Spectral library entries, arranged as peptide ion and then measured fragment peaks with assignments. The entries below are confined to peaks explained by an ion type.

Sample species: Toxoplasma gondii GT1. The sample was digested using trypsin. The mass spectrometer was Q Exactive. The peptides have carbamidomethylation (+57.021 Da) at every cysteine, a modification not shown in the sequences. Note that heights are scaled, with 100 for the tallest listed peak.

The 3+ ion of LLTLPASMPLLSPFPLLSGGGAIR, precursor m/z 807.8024
169.097	9	internal PA
175.119	10	y1
183.149	32	internal LP-CO
199.179	15	a2
201.123	9	internal LS
211.144	38	internal LP
217.133	30	internal PF-CO
227.175	18	b2
245.128	21	internal PF
310.212	27	b3-H2O
324.226	20	internal PLL
328.222	31	b3
332.160	9	internal SPF
387.167	12	internal PASM
423.296	11	b4-H2O
470.782	27	y10(2+)
473.286	12	y5
530.304	34	y6
597.302	10	internal PASMPL
617.334	72	y7
730.419	52	y8
809.453	14	b8-H2O
843.499	26	y9
940.551	100	y10
1037.588	12	b10
1087.627	17	y11
1184.682	44	y12
1271.695	23	y13
1594.936	12	y16
ID confidence: secure, 99%